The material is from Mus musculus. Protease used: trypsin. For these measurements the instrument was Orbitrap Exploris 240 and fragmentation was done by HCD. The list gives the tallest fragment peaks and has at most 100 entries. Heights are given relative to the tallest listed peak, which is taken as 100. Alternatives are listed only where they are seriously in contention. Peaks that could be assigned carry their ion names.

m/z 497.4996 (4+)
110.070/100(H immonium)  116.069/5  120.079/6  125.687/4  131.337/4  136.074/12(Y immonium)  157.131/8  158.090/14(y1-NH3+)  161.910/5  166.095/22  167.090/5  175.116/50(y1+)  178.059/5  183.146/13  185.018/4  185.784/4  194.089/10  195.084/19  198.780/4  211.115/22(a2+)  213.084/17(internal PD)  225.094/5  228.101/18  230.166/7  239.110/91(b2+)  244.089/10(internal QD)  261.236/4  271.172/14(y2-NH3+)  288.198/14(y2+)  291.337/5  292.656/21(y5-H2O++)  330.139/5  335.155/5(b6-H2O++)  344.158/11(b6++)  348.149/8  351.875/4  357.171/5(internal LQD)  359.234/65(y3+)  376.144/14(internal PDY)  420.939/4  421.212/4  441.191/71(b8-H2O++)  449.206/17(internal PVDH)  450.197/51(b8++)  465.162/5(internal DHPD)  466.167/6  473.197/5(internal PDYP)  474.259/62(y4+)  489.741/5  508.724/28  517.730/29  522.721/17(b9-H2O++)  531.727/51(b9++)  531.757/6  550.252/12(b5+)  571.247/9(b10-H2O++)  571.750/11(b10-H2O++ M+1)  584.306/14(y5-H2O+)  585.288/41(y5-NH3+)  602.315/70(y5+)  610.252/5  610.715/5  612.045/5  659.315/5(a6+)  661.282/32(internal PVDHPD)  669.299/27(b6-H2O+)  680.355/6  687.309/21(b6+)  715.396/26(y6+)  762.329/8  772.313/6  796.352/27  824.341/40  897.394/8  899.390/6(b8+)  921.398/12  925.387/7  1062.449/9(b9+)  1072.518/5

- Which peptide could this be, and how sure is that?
  HTPVDHPDYPLLQDALR
Posterior probability: 0.99

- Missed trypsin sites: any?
  Zero.

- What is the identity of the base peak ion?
  The peak at m/z 110.070 is assigned to H immonium, which represents the immonium ion of histidine.